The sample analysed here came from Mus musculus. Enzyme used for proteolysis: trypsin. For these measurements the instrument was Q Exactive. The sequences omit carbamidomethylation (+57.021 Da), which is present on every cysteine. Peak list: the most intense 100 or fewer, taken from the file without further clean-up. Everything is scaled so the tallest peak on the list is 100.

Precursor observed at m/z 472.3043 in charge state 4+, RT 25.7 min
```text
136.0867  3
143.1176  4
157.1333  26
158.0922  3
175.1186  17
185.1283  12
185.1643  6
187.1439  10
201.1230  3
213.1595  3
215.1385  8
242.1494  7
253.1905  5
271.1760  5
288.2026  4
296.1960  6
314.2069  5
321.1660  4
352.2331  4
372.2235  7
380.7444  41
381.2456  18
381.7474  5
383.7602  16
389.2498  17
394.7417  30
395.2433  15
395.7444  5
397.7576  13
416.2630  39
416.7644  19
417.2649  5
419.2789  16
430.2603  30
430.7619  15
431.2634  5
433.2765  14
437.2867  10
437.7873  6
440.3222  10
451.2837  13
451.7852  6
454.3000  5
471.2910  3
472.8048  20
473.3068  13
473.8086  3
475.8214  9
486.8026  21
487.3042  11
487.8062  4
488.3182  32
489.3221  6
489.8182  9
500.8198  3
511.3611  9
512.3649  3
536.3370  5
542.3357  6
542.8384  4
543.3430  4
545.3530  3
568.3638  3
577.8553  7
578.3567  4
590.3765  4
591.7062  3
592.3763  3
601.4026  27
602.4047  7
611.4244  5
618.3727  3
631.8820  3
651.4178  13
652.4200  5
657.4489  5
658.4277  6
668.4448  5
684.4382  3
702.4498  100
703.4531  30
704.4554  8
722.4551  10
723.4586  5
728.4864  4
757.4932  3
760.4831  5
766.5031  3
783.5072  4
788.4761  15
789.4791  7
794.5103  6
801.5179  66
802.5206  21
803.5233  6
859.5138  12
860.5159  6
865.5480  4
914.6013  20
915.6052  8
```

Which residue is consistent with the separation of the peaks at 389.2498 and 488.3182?
Gap: 99.0684 | Match: valine (V) | Residue mass: 99.0684

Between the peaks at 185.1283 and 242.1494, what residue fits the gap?
The match is glycine (G): gap 57.0211, residue mass 57.0215.

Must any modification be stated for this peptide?
Yes, report dimethylation on K6.

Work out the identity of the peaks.
a2+ 157.1333 | y1-NH3+ 158.0922 | y1+ 175.1186 | b2+ 185.1283 | internal LV-CO 185.1643 | internal TL-CO 187.1439 | internal VT 201.1230 | internal LV 213.1595 | internal TL 215.1385 | b3+ 242.1494 | y2-NH3+ 271.1760 | y2+ 288.2026 | internal LVT-H2O 296.1960 | internal LVT 314.2069 | y3-NH3+ 372.2235 | y3+ 389.2498 | internal GLLK[Dimethyl] 440.3222 | b10++ 486.8026 | b10++ isotope 487.3042 | b10++ 2nd isotope 487.8062 | y4+ 488.3182 | y4+ isotope 489.3221 | y17+++ 591.7062 | y5+ 601.4026 | y5+ isotope 602.4047 | y12++ 631.8820 | y6-H2O+ 684.4382 | y6+ 702.4498 | y6+ isotope 703.4531 | y6+ 2nd isotope 704.4554 | y7-H2O+ 783.5072 | y7+ 801.5179 | y7+ isotope 802.5206 | y7+ 2nd isotope 803.5233 | y8+ 914.6013 | y8+ isotope 915.6052

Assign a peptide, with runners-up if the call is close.
* LAGLLK[Dimethyl]PGGHLVTLVTLR: high, 90%

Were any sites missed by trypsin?
No, none.

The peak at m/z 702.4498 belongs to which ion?
The peak at m/z 702.4498 is the ion y6+, which here means the last 6 residues (TLVTLR), charge 1+.